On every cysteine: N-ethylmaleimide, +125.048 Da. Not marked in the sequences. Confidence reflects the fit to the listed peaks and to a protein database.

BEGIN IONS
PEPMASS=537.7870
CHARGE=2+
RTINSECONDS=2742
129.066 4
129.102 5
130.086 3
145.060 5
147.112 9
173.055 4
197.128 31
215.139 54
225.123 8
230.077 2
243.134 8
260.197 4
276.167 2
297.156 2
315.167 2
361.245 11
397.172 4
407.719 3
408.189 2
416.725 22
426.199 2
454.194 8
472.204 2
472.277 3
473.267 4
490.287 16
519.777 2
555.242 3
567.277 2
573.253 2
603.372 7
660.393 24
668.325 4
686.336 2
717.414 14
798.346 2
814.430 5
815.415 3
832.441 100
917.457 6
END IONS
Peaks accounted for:
147.11,y1
260.20,y2
361.25,y3
490.29,y4
603.37,y5
660.39,y6
717.41,y7
832.44,y8
416.73,y8^2
473.27,y9^2
243.13,b2
472.20,b5
129.10,y1-H2O
130.09,y1-NH3
472.28,y4-H2O
814.43,y8-H2O
815.42,y8-NH3
407.72,y8-H2O^2
225.12,b2-H2O
397.17,b4-H2O
454.19,b5-H2O
567.28,b6-H2O
215.14,a2
145.06,internal DG-CO
173.06,internal DG
230.08,internal DGG
Proposed peptides:
1. EIDGGLETLK (confidence 99%)
Modified residues: none
Theoretical neutral mass: 1073.5605 Da
Bonds covered: 9 of 9
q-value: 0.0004
Stretches of unproven order: none

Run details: Species in the dataset: Yarrowia lipolytica and Rhodotorula toruloides. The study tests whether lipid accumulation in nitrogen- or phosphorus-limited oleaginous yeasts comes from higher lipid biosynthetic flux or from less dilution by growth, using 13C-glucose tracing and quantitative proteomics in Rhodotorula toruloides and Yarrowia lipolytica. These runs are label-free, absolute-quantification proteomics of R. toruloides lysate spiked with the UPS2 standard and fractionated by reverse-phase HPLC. Conditions of this sample: strain: IFO0880; material: cells; method: label-free data-dependent acquisition, Orbitrap Fusion Lumos. Digestion was done with trypsin. Fragmentation mode: HCD.